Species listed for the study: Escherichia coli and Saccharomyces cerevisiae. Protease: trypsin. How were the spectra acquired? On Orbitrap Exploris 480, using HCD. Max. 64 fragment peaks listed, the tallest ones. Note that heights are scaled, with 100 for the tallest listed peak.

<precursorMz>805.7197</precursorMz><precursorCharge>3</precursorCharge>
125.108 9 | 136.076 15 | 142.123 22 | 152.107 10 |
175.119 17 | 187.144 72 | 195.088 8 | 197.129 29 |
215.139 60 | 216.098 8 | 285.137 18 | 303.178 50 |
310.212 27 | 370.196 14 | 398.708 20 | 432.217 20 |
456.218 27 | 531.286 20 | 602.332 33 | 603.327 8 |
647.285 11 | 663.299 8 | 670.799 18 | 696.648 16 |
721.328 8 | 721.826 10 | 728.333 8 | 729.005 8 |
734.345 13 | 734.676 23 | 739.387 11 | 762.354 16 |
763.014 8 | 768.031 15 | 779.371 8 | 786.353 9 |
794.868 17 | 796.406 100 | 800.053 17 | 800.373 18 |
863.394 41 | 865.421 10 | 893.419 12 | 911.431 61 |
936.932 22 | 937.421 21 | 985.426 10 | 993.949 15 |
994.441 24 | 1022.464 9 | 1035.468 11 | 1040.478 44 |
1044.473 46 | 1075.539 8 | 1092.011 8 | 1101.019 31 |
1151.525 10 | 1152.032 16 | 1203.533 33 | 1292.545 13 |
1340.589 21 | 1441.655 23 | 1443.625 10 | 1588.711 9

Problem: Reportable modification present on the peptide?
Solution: Yes. Reportable: deamidation on N13.

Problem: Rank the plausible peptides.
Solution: LTLTNFHFTHYEN[Deamidated]GHAVEQR
Confidence in the match: confident

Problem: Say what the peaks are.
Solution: 136.076 imm Y, 175.119 y1, 187.144 a2, 195.088 internal-GH, 197.129 b2-H2O, 215.139 b2, 216.098 internal-TN, 285.137 internal-FH, 303.178 y2, 310.212 b3-H2O, 370.196 y6^2, 398.708 y7^2, 432.217 y3, 456.218 y8^2, 531.286 y4, 602.332 y5, 670.799 y11^2, 696.648 y17^3, 721.328 y12^2, 721.826 y12^2 iso1, 734.345 y18^3, 734.676 y18^3 iso1, 739.387 y6, 768.031 y19^3, 779.371 y7-NH3, 786.353 y13-NH3^2, 794.868 y13^2, 796.406 y7, 800.053 precursor-NH3^3, 863.394 y14^2, 893.419 y8-H2O, 911.431 y8, 936.932 y15^2, 985.426 y16-NH3^2, 993.949 y16^2, 994.441 y16^2 iso1, 1022.464 y9-H2O, 1035.468 y17-H2O^2, 1040.478 y9, 1044.473 y17^2, 1075.539 b9, 1092.011 y18-H2O^2, 1101.019 y18^2, 1151.525 y19^2, 1152.032 y19^2 iso1, 1203.533 y10, 1340.589 y11, 1441.655 y12, 1588.711 y13